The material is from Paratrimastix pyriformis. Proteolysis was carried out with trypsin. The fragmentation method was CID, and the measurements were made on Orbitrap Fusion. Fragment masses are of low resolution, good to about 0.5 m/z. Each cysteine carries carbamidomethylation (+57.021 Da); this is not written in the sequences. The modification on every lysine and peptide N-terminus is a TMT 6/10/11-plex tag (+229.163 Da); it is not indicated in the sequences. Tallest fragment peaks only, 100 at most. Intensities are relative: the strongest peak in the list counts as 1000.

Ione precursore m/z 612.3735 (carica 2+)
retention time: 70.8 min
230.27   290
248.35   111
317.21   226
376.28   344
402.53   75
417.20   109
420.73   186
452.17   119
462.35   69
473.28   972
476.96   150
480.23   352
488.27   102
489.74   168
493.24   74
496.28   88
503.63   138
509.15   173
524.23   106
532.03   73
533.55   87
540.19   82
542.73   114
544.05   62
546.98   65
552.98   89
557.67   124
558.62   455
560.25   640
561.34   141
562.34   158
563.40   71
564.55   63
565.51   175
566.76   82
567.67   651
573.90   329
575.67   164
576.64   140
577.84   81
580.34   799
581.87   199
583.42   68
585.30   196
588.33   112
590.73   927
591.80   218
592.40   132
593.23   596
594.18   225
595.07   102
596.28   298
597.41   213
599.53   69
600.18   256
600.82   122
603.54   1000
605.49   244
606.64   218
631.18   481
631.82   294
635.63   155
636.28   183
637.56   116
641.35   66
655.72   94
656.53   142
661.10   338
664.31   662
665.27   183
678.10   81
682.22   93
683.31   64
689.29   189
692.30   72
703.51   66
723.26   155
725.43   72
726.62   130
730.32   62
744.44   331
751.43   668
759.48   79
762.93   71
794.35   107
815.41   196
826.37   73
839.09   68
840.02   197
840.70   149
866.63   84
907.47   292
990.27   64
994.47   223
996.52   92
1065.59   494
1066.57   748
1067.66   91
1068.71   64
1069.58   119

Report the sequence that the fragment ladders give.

Taking the precursor at m/z 612.3735 with its charge of 2+, we get a neutral mass of 1222.732 Da.

We read the y series from the C-terminus, starting from water plus a proton (19.018):
y1 376.28: +357.26 = K(+229.16)
y2 473.28: +97.00 = P
y3 560.25: +86.97 = S
y4 631.18: +70.93 = A
y5 744.44: +113.26 = L/I
y6 907.47: +163.03 = Y
From the final y ion to the full peptide (MH+): 316.27 = S with the terminal +229.16

b series (read from the N-terminus; start 1.007, a proton):
b1 317.21: +316.20 = S with the terminal +229.16
b2 480.23: +163.02 = Y
b3 593.23: +113.00 = L/I
b4 664.31: +71.08 = A
b5 751.43: +87.12 = S
What is left from the last b ion to MH+ less water: 454.30 = possibly K(+229.16) + P

The peptide assignment is SYLASPK, for which the calculated mass is 1222.733 Da. These steps cannot tell L from I.

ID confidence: 0.99
Peak annotations: b1 = 317.21; y1 = 376.28; a2 = 452.17; b2-H2O = 462.35; y2 = 473.28; b2 = 480.23; y3 = 560.25; y3 isotope = 561.34; b3 = 593.23; b3 isotope = 594.18; prec-H2O^2+ = 603.54; y4 = 631.18; b4 = 664.31; b4 isotope = 665.27; y5 = 744.44; b5 = 751.43; y6 = 907.47